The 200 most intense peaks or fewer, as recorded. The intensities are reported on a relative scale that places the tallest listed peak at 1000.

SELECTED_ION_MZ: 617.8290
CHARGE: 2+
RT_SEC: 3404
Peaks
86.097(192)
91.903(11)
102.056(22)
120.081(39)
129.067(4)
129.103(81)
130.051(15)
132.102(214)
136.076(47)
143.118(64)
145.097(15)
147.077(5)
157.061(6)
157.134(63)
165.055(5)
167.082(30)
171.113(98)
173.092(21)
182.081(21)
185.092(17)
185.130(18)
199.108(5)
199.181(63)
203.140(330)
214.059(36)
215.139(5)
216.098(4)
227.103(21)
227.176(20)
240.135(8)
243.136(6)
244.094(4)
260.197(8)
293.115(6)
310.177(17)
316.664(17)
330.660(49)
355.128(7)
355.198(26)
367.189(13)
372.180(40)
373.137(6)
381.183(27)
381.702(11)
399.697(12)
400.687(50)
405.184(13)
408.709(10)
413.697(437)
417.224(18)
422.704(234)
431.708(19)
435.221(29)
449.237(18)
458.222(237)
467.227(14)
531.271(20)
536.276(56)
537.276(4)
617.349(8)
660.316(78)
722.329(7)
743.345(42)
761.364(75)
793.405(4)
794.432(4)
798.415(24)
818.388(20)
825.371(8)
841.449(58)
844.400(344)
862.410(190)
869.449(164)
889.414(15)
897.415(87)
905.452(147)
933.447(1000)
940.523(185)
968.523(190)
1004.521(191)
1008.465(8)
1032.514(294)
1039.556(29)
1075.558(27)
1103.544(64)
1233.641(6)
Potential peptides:
  RLM[Oxidation]NETTAVAL (prob. 99%)
Calculated monoisotopic mass: 1233.6387 Da; Order taken from the database: R1-M3
Assigned peaks:
- 86.097: immonium L/I
- 102.056: immonium E
- 132.102: y1
- 143.118: internal AV-CO
- 145.097: internal TA-CO
- 171.113: internal AV
- 173.092: internal TA
- 185.130: y2-H2O
- 203.140: y2
- 216.098: internal NE-CO
- 244.094: internal NE
- 330.660: b5^2
- 372.180: b6-H2O^2
- 381.183: b6^2
- 417.224: b3
- 422.704: b7-H2O^2
- 431.708: b7^2
- 458.222: b8-H2O^2
- 467.227: b8^2
- 531.271: b4
- 660.316: b5
- 743.345: b6-H2O
- 761.364: b6
- 798.415: b7-CH4SO
- 844.400: b7-H2O
- 862.410: b7
- 869.449: b8-CH4SO
- 905.452: a8
- 933.447: b8
- 968.523: b9-CH4SO
- 1004.521: a9
- 1032.514: b9
- 1039.556: b10-CH4SO
- 1075.558: a10
- 1103.544: b10

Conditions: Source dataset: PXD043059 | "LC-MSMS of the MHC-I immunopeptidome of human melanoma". Sample origin: Homo sapiens. Sample details: extract: MHC class I immunoprecipitated peptides. Digestion: none; peptides measured without protease treatment. The mass spectrometer used for acquisition was orbitrap.